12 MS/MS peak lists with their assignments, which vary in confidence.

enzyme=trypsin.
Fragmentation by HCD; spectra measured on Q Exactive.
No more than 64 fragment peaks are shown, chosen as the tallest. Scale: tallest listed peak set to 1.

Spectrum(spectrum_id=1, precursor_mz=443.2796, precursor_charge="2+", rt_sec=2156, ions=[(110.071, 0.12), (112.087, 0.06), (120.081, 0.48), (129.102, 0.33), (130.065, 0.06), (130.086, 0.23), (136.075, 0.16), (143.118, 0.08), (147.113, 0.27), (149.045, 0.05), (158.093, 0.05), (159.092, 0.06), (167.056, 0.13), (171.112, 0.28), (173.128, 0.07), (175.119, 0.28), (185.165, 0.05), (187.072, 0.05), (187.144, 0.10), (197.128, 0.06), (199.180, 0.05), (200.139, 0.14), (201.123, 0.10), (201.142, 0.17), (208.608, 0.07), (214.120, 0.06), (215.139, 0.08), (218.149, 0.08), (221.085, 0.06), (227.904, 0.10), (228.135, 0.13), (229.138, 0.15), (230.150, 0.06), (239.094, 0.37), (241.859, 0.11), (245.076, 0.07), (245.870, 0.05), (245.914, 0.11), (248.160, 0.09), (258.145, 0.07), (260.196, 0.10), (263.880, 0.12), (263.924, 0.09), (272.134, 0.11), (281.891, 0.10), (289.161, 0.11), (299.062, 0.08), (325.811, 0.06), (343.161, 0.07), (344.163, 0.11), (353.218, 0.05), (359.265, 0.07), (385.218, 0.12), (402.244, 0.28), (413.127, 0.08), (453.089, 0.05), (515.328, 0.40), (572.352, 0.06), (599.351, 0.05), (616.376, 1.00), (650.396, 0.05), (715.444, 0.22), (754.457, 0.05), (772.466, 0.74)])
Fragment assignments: immonium R-NH3 (112.09) | a2 (143.12) | y1-NH3 (158.09) | b2 (171.11) | int. VT-CO (173.13) | y1 (175.12) | int. TL-CO (187.14) | int. TL-H2O (197.13) | int. LN-CO (200.14) | int. VT (201.12) | int. TL (215.14) | int. LN (228.14) | int. GVT (258.15) | y2-NH3 (272.13) | y2 (289.16) | b4-H2O (353.22) | y3-NH3 (385.22) | y3 (402.24) | y4 (515.33) | y5-NH3 (599.35) | y5 (616.38) | y6 (715.44) | y7-H2O (754.46) | y7 (772.47)
Call: LGVTLLNR
Estimated probability: 0.95
Monoisotopic mass: 884.5444 Da
Neutral mass: 884.545 Da

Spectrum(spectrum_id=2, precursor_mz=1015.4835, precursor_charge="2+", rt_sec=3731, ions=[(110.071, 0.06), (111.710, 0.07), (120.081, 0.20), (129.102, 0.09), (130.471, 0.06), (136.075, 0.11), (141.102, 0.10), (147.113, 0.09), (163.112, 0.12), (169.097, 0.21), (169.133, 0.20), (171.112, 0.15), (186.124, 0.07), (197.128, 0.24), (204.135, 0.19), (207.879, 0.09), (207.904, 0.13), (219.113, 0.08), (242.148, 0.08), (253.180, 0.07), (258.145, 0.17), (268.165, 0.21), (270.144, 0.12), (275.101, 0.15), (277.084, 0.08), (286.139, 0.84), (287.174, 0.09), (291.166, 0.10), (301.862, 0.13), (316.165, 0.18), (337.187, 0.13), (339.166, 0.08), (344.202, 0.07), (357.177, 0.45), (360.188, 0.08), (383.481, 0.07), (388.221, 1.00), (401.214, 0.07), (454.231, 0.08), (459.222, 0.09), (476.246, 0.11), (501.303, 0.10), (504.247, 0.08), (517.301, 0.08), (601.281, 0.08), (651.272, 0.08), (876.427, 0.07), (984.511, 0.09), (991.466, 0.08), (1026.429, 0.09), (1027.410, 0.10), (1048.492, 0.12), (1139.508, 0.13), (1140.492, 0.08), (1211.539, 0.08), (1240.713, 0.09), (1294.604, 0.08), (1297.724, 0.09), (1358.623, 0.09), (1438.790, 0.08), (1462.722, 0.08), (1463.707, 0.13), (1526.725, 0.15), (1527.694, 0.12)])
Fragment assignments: immonium F (120.08) | y1-H2O (129.10) | immonium Y (136.08) | int. PA-CO (141.10) | y1 (147.11) | int. PA (169.10) | int. GL (171.11) | y2-H2O (186.12) | y2 (204.14) | int. AF (219.11) | int. GLA (242.15) | a3 (258.15) | b3 (286.14) | y3 (291.17) | int. AFP (316.17) | b4-H2O (339.17) | b4 (357.18) | y4 (388.22) | a5 (476.25) | y5 (501.30) | b5 (504.25) | y9 (991.47) | y10 (1048.49) | y11 (1211.54) | y12 (1358.62) | y14-CH4SO (1462.72) | y14 (1526.73)
Call: DGLAFPAFYGDDM[Oxidation]LLPSGK
Estimated probability: 0.99
Monoisotopic mass: 2028.9503 Da
Neutral mass: 2028.952 Da

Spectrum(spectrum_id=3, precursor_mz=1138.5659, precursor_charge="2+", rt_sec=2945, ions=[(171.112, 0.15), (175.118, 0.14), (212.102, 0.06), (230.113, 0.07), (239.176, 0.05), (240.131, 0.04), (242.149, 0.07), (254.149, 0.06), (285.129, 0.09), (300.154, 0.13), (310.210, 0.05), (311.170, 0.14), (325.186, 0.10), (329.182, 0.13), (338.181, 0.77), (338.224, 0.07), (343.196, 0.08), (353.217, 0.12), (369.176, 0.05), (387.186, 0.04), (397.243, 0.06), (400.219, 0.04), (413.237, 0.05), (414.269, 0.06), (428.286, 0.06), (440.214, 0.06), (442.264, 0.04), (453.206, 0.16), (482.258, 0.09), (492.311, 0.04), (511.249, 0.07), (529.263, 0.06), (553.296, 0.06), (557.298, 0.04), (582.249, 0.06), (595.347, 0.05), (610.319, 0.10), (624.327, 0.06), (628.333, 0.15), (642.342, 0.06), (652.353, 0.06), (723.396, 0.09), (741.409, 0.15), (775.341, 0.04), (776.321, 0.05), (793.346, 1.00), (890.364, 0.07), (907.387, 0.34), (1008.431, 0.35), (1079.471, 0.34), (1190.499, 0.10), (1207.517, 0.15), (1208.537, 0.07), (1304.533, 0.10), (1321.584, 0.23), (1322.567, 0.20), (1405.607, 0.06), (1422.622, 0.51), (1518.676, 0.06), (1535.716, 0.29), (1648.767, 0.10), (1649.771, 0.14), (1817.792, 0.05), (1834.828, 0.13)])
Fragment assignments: b2 (171.11) | y1 (175.12) | int. NP (212.10) | int. AAS (230.11) | b3 (242.15) | int. LGE (300.15) | b4-H2O (311.17) | b4 (329.18) | y2 (338.18) | int. AASL (343.20) | int. SLGE (387.19) | int. LGEL (413.24) | a5 (414.27) | b5 (442.26) | y3 (453.21) | y4 (582.25) | b7-H2O (610.32) | b7 (628.33) | b8-H2O (723.40) | b8 (741.41) | y6-H2O (775.34) | y6-NH3 (776.32) | y6 (793.35) | y7-NH3 (890.36) | y7 (907.39) | y8 (1008.43) | y9 (1079.47) | y10-NH3 (1190.50) | y10 (1207.52) | y11-NH3 (1304.53) | y11 (1321.58) | y12-NH3 (1405.61) | y12 (1422.62) | y13-NH3 (1518.68) | y13 (1535.72) | y14 (1648.77) | y14 13C (1649.77) | y16 (1834.83)
Call: VAASLGELLTNQATNPNEDYR
Estimated probability: 0.99
Monoisotopic mass: 2275.1081 Da
Neutral mass: 2275.117 Da

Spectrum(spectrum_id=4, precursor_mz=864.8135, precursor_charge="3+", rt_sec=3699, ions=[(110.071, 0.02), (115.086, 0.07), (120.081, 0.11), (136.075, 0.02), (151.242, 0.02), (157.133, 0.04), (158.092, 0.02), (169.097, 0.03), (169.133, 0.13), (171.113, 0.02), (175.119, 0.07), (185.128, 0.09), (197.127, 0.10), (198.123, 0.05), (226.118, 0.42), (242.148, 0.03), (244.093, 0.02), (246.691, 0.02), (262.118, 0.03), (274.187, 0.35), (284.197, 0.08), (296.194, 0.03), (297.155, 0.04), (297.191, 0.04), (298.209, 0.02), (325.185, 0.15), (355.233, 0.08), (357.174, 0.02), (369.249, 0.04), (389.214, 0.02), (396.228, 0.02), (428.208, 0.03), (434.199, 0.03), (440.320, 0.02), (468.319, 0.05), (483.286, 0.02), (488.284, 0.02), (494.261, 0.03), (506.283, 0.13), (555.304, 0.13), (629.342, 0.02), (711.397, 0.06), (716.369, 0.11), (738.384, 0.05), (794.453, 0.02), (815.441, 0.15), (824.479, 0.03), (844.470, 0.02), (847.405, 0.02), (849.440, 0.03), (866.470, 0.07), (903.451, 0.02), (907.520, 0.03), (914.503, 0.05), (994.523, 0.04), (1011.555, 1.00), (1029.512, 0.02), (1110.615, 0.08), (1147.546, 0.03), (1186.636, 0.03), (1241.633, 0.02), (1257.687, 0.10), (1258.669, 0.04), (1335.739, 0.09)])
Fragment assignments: immonium F (120.08) | a2 (157.13) | y1-NH3 (158.09) | int. AP (169.10) | int. VP-CO (169.13) | int. AV (171.11) | y1 (175.12) | b2 (185.13) | int. VP (197.13) | int. PQ-CO (198.12) | int. PQ (226.12) | int. LQ (242.15) | int. QD (244.09) | int. FN (262.12) | y2 (274.19) | b3 (284.20) | int. VPV (296.19) | int. APQ (297.16) | int. PQV (325.19) | b4 (355.23) | int. LQD (357.17) | y3 (389.21) | a5 (440.32) | b5 (468.32) | y4 (488.28) | y9++ (506.28) | b7 (711.40) | y6 (716.37) | y7 (815.44) | b8 (824.48) | b9-H2O (907.52) | y8 (914.50) | y9-NH3 (994.52) | y9 (1011.56) | y10 (1110.62) | b11 (1186.64) | b12 (1257.69) | y12 (1335.74)
Call: LAVALQDITFNAPQVPVVNNVDVR
Estimated probability: 0.99
Monoisotopic mass: 2591.4071 Da
Neutral mass: 2591.419 Da

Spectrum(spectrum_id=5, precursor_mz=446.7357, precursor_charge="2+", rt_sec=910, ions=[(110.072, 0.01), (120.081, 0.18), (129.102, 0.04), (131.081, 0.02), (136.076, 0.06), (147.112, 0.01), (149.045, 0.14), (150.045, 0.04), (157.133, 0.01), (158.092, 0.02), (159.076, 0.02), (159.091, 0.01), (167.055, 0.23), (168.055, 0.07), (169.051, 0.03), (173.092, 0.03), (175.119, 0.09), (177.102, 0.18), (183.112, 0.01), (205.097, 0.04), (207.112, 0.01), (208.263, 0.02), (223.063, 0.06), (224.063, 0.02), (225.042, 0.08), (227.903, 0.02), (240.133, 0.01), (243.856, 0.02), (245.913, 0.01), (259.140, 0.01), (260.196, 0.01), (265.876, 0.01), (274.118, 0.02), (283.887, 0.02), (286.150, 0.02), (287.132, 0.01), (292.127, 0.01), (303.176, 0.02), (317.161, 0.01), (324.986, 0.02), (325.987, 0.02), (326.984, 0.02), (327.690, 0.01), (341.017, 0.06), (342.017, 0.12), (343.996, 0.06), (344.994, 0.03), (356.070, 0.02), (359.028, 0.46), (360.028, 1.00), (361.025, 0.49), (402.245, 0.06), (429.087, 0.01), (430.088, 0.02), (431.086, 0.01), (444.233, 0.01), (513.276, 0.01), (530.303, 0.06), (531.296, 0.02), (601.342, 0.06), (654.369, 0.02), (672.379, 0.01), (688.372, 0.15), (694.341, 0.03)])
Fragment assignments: immonium F (120.08) | y1-NH3 (158.09) | y1 (175.12) | a2 (177.10) | b2 (205.10) | b3-H2O (274.12) | y2-NH3 (286.15) | int. SAQ (287.13) | b3 (292.13) | y2 (303.18) | y3 (402.25) | y4-NH3 (513.28) | y4 (530.30) | y5 (601.34) | y6 (688.37)
Call: GFSAQVQR
Estimated probability: 0.99
Monoisotopic mass: 891.4563 Da
Neutral mass: 891.457 Da

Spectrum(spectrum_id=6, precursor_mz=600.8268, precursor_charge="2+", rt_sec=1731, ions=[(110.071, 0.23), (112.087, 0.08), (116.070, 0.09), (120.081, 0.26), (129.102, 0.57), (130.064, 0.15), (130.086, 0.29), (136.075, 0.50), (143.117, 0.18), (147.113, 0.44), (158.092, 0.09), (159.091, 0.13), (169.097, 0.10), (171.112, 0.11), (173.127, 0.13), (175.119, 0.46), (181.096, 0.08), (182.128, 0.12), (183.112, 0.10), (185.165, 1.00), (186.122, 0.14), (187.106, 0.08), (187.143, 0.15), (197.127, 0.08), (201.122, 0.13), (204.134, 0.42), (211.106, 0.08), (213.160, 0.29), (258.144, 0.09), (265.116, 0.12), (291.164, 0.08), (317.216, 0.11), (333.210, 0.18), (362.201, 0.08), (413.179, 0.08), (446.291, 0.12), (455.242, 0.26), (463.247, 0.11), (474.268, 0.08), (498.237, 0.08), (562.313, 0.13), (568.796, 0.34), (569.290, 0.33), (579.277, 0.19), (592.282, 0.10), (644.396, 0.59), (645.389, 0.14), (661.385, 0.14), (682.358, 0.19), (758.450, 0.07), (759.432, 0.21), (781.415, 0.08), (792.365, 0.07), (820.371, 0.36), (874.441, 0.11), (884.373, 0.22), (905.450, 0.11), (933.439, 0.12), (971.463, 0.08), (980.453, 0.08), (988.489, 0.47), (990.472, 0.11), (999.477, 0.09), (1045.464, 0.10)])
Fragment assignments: y1-H2O (129.10) | y1-NH3 (130.09) | y1 (147.11) | a2 (185.17) | b2 (213.16) | y3 (333.21) | y4 (446.29) | y6 (644.40) | y7 (759.43) | y8 (874.44) | y9-NH3 (971.46) | y9 (988.49)
Call: VLNDDPTLSVK
Estimated probability: 0.99
Monoisotopic mass: 1199.6398 Da
Neutral mass: 1199.639 Da

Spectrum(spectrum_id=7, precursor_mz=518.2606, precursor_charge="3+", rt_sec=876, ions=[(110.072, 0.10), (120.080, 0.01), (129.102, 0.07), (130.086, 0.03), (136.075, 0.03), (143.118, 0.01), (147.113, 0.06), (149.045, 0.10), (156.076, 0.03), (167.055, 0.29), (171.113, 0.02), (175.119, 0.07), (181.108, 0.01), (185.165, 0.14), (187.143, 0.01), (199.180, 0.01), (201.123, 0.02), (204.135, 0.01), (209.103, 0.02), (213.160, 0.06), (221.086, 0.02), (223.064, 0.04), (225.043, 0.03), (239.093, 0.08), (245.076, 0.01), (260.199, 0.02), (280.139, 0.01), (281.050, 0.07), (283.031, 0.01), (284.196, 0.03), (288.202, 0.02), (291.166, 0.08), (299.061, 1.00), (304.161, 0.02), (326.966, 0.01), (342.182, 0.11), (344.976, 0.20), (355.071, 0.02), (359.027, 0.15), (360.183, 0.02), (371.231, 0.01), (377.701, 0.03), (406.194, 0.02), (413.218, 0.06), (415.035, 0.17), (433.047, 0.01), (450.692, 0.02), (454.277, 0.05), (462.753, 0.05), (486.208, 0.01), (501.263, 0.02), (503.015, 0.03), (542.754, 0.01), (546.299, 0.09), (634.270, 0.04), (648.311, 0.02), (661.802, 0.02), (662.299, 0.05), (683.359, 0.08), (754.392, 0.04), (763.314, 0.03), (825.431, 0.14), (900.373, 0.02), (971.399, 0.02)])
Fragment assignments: immonium H (110.07) | y1 (175.12) | a2 (185.17) | b2 (213.16) | y7++ (450.69) | y8++ (486.21) | y9++ (542.75) | y5 (634.27) | y11-H2O++ (661.80) | y11-NH3++ (662.30) | y6 (763.31) | y7 (900.37)
Call: LVQQLAHEGQC[Carbamidomethyl]NR
Estimated probability: 0.90
Monoisotopic mass: 1551.7576 Da
Neutral mass: 1551.760 Da

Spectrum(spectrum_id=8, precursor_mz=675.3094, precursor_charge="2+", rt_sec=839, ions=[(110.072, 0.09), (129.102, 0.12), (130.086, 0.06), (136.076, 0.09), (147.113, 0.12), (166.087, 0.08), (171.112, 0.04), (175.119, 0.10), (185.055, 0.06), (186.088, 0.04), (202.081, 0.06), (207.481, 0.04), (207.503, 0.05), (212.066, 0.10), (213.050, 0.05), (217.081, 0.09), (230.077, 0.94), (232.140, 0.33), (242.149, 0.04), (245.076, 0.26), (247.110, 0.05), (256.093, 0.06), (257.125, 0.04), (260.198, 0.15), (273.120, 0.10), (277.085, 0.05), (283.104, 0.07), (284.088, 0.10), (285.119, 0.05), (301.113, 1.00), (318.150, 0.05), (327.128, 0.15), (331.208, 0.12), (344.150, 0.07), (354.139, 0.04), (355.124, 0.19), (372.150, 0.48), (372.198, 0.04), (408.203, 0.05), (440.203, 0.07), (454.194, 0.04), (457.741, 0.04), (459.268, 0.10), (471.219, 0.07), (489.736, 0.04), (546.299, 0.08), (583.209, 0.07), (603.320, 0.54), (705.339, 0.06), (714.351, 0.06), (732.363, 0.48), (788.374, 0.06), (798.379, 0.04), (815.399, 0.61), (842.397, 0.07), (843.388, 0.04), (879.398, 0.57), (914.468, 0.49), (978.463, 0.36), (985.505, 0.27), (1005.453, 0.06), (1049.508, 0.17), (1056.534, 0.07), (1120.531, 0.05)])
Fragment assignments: int. AV (171.11) | y1 (175.12) | int. NA (186.09) | a2 (202.08) | b2-H2O (212.07) | b2-NH3 (213.05) | b2 (230.08) | y2 (232.14) | int. AAV (242.15) | int. VM[Oxidation] (247.11) | int. NAA (257.13) | a3 (273.12) | int. M[Oxidation]E (277.09) | b3-H2O (283.10) | b3-NH3 (284.09) | b3 (301.11) | int. AVM[Oxidation] (318.15) | y3 (331.21) | b4-H2O (354.14) | b4-NH3 (355.12) | b4 (372.15) | y8-CH4SO++ (408.20) | y8++ (440.20) | b5-NH3 (454.19) | y9-CH4SO++ (457.74) | y4 (459.27) | b5 (471.22) | y9++ (489.74) | y5 (546.30) | y6 (603.32) | y7-H2O (714.35) | y7 (732.36) | y8-CH4SO (815.40) | y8 (879.40) | y9-CH4SO (914.47) | y9 (978.46) | y10-CH4SO (985.51) | y10 (1049.51) | y11 (1120.53)
Call: DNAAVM[Oxidation]EGSQVGR
Estimated probability: 0.99
Monoisotopic mass: 1348.6041 Da
Neutral mass: 1348.604 Da

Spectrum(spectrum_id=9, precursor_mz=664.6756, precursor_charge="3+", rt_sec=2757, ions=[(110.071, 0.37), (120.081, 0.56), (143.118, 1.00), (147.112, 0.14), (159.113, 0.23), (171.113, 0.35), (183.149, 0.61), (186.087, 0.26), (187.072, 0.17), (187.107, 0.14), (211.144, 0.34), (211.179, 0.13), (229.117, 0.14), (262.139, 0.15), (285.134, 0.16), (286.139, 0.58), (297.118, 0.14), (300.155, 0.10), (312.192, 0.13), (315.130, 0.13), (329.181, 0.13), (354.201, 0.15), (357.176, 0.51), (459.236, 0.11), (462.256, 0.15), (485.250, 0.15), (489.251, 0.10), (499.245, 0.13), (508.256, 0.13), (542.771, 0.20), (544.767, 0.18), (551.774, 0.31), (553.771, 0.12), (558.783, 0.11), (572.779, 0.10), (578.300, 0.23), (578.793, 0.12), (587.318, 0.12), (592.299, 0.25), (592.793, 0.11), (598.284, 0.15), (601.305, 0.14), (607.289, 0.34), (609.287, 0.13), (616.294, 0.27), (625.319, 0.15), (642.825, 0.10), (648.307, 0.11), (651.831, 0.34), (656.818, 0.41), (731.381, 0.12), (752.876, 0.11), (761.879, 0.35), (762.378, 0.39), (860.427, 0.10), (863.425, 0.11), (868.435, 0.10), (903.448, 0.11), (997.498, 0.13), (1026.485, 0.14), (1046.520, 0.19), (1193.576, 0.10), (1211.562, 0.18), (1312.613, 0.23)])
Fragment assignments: immonium H (110.07) | a2 (143.12) | y1 (147.11) | b2 (171.11) | int. LP-CO (183.15) | int. GQ (186.09) | int. DA (187.07) | int. LP (211.14) | int. ID (229.12) | y2 (262.14) | b3 (286.14) | int. IDA (300.16) | int. PLT (312.19) | a4 (329.18) | b4 (357.18) | y4 (462.26) | y5 (625.32) | y11++ (656.82) | y13-H2O++ (752.88) | y13++ (761.88) | y6 (762.38) | y7 (863.43) | y8 (1026.49) | y10 (1211.56) | y11 (1312.61)
Call: GIDALPLTGQYTHYSLDK
Estimated probability: 0.99
Monoisotopic mass: 1991.0000 Da
Neutral mass: 1991.005 Da

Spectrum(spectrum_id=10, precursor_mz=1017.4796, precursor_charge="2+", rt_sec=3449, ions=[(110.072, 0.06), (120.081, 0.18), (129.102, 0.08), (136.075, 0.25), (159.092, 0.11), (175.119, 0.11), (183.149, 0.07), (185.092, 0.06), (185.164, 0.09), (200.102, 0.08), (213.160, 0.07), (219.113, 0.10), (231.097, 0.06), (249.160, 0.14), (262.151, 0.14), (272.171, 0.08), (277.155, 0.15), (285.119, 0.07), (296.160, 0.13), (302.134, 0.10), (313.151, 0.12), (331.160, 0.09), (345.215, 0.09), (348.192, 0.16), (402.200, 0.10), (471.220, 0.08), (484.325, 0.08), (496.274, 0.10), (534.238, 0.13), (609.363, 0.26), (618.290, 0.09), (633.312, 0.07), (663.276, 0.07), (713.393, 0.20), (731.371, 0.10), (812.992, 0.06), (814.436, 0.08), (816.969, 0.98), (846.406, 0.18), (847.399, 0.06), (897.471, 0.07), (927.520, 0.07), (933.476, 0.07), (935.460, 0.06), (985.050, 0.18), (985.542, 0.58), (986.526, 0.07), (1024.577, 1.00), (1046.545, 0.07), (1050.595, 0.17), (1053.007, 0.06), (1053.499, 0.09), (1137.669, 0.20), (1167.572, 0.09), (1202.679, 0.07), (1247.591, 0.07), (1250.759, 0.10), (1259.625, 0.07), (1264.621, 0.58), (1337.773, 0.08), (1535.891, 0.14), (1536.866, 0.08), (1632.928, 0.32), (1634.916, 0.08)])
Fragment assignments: immonium F (120.08) | y1-H2O (129.10) | immonium Y (136.08) | b2 (219.11) | y3-NH3 (331.16) | y3 (348.19) | y4-NH3 (402.20) | y9-NH3 (1053.50) | y10 (1167.57) | y11-NH3 (1247.59) | y11 (1264.62)
Call: FATEASYPPFEFIDASNK
Estimated probability: 0.60
Runners-up: none of these [0.40]
Neutral mass: 2032.945 Da

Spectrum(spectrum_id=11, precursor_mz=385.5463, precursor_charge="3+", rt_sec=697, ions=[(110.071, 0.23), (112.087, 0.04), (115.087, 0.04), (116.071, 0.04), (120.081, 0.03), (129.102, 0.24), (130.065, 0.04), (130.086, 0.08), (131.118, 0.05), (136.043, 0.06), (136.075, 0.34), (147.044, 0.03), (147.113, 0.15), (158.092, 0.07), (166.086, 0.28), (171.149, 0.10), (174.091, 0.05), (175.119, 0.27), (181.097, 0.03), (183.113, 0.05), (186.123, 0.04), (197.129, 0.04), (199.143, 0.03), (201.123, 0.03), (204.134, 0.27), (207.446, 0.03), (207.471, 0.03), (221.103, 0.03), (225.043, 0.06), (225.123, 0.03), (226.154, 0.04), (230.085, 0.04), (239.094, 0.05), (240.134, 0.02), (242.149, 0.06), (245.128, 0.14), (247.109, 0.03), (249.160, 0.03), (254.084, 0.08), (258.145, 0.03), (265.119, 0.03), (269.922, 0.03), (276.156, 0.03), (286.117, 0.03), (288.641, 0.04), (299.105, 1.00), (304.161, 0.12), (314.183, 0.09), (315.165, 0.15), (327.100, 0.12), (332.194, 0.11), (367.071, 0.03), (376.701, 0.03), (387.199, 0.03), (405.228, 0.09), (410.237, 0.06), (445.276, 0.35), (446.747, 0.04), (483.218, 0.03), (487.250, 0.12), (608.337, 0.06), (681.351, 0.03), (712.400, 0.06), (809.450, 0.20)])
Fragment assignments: y1-H2O (129.10) | y1-NH3 (130.09) | y1 (147.11) | a2 (171.15) | b2 (199.14) | y2-H2O (258.15) | y2 (276.16) | y7++ (405.23) | y4 (487.25) | y6 (712.40) | y7 (809.45)
Call: VVM[Oxidation]PPKPNEK
Estimated probability: 0.90
Monoisotopic mass: 1153.6165 Da
Neutral mass: 1153.617 Da

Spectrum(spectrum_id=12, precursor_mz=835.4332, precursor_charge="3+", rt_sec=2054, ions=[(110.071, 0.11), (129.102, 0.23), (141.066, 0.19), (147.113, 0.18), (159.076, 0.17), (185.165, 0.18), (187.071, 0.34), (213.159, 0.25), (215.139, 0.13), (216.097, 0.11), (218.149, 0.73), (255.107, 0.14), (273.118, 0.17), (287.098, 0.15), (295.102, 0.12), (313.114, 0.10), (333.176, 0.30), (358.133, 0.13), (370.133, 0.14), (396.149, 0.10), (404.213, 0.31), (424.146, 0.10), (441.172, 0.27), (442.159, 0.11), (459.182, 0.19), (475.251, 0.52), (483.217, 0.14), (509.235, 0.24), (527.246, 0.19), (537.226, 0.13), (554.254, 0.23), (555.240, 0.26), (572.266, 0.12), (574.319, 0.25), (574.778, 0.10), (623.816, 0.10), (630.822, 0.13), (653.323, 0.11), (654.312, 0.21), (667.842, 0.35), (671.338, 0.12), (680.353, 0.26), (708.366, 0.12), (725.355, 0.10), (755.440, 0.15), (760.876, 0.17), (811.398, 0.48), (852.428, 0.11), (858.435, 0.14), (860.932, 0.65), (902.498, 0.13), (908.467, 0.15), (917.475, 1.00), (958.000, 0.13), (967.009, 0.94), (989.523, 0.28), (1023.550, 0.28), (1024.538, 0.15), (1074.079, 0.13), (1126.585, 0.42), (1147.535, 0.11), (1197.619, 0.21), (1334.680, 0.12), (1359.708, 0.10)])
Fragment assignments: immonium H (110.07) | y1-H2O (129.10) | y1 (147.11) | a2 (159.08) | int. LV-CO (185.17) | b2 (187.07) | int. LV (213.16) | int. TL (215.14) | a3 (216.10) | y2 (218.15) | int. GNT-H2O (255.11) | int. GNT (273.12) | int. DGN (287.10) | y3 (333.18) | b4 (358.13) | y4 (404.21) | b5-H2O (441.17) | b5-NH3 (442.16) | b5 (459.18) | y5 (475.25) | b6-H2O (554.25) | b6-NH3 (555.24) | b6 (572.27) | y6 (574.32) | b7-H2O (653.32) | b7-NH3 (654.31) | y13++ (667.84) | b7 (671.34) | y14++ (725.36) | y15++ (760.88) | y16++ (811.40) | y17-NH3++ (852.43) | y17++ (860.93) | y9 (902.50) | y18-H2O++ (908.47) | y18++ (917.48) | y19-H2O++ (958.00) | y19++ (967.01) | y10 (989.52) | y20++ (1023.55) | y21++ (1074.08) | y11 (1126.59) | y12 (1197.62) | y13 (1334.68)
Call: ADGNTLVIVTADHAHSSQIVAADAK
Estimated probability: 0.99
Monoisotopic mass: 2503.2667 Da
Neutral mass: 2503.278 Da